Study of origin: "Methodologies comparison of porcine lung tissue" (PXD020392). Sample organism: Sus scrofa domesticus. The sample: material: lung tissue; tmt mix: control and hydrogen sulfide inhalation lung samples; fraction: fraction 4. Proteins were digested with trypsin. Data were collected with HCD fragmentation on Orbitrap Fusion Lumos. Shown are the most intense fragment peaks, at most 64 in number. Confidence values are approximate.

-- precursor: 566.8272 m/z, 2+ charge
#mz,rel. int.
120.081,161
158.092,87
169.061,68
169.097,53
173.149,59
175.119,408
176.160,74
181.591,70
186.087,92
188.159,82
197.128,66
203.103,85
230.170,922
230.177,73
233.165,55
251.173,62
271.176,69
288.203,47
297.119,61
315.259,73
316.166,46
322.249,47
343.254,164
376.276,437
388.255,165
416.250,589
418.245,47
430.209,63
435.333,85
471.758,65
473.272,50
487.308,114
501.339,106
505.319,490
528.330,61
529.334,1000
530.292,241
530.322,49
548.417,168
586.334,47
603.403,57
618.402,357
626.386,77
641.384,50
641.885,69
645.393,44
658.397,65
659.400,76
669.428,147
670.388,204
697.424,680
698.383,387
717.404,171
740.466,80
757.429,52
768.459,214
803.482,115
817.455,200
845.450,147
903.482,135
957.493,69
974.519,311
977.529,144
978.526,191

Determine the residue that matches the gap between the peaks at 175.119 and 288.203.
The peaks are 113.084 apart, matching leucine or isoleucine (L/I) with residue mass 113.084.

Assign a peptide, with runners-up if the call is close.
[TMT6plex]-WGGPAFLR
Assignment confidence: very strong, 99%
Competing matches: none in contention

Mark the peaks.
[(120.08, "F immonium"), (158.09, "y1-17"), (175.12, "y1"), (230.17, "intact tag"), (271.18, "y2-17"), (288.20, "y2"), (316.17, "int. PAF"), (388.26, "a1"), (416.25, "b1"), (418.25, "y3-17"), (473.27, "b2"), (530.29, "b3"), (586.33, "y5-17"), (670.39, "a5"), (698.38, "b5"), (717.40, "y7"), (817.46, "a6"), (845.45, "b6")]

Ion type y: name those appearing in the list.
y1, y2 and y7.

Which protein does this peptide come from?
Sulfide:quinone oxidoreductase, mitochondrial (SQOR, F1SN58), residues 435 to 442 (not unique: other genes encoding it, 4).

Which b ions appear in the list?
b1, b2, b3, b5 and b6.

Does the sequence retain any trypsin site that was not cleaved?
Count: 0.